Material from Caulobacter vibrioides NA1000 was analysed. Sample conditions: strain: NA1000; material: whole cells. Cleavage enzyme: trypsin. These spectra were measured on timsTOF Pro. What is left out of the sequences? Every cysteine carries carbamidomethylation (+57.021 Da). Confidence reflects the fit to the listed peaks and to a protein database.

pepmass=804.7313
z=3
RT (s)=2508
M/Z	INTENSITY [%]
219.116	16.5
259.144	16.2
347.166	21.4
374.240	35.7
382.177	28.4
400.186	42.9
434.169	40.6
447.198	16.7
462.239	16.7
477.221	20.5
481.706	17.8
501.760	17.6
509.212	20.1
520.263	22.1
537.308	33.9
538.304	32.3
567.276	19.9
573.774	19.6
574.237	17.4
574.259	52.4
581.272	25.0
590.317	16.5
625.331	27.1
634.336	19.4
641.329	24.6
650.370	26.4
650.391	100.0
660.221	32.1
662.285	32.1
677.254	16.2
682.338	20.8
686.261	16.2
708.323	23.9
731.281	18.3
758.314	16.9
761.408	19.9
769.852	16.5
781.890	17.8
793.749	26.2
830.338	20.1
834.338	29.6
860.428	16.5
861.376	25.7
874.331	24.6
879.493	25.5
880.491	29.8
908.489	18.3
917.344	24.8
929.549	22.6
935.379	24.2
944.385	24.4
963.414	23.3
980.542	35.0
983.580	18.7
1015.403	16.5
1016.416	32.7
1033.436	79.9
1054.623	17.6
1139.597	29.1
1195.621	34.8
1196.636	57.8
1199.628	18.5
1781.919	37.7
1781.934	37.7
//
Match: VWDFNGDGAALAGGTTTQLYNLK
Certainty: 90%
Modifications: none; Theoretical neutral mass: 2411.1757 Da; Bonds covered: 10 of 22; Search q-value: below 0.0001; Protein: dTDP-glucose 4,6-dehydratase (CCNA_01439, A0A0H3C7C2); Organism: Caulobacter vibrioides; Measured neutral mass: 2411.172 Da
Ion assignments: y3+ = 374.240 | y4+ = 537.308 | y5+ = 650.391 | y7+ = 879.493 | y8+ = 980.542 | y11+ = 1195.621 | y15++ = 761.408 | b5+ = 662.285 | b7+ = 834.338 | b10+ = 1033.436 | y12-NH3++ = 625.331 | b8-NH3+ = 874.331 | b9-H2O+ = 944.385 | b10-NH3+ = 1016.416 | int(DFNG) = 434.169